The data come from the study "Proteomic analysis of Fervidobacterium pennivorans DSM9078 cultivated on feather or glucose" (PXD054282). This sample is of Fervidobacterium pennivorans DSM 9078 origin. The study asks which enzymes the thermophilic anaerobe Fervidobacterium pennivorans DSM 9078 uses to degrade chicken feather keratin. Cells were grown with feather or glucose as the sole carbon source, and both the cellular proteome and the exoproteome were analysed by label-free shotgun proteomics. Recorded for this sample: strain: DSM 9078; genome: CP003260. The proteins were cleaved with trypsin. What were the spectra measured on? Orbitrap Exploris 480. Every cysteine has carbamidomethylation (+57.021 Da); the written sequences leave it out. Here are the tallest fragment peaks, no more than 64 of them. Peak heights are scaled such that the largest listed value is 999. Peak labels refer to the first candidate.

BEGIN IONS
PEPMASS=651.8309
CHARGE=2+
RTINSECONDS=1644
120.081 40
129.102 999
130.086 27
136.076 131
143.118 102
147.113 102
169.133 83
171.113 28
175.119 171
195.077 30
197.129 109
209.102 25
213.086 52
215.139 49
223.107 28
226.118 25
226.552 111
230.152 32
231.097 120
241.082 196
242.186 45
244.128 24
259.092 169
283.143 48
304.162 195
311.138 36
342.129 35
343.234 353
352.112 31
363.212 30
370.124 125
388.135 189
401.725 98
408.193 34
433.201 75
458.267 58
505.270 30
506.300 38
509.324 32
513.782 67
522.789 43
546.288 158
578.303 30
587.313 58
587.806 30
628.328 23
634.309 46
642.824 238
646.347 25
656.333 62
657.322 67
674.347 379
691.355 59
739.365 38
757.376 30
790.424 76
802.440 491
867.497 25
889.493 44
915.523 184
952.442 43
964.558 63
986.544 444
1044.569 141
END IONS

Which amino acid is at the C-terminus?
R = arginine.

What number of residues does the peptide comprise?
It contains 10 residues.

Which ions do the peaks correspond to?
175.119: y1 | 231.097: a2 | 241.082: b2-H2O | 242.186: int(IK) | 259.092: b2 | 304.162: y2 | 370.124: b3-H2O | 388.135: b3 | 401.725: y6++ | 433.201: y3 | 458.267: y7++ | 513.782: y8-H2O++ | 522.789: y8++ | 546.288: y4 | 578.303: y9-H2O++ | 587.313: y9++ | 642.824: prec-H2O++ | 656.333: y5-H2O | 657.322: y5-NH3 | 674.347: y5 | 739.365: b6-H2O | 757.376: b6 | 802.440: y6 | 915.523: y7 | 1044.569: y8

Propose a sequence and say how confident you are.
{"EEEIKQLEER": "firm"}

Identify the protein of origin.
Ribonuclease Y (rny, H9UDW2), residues 85 to 94.

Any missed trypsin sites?
missed=1; after K5.

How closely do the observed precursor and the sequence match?
The calculated m/z equals 651.8304; accordingly, the error equals +0.7 ppm.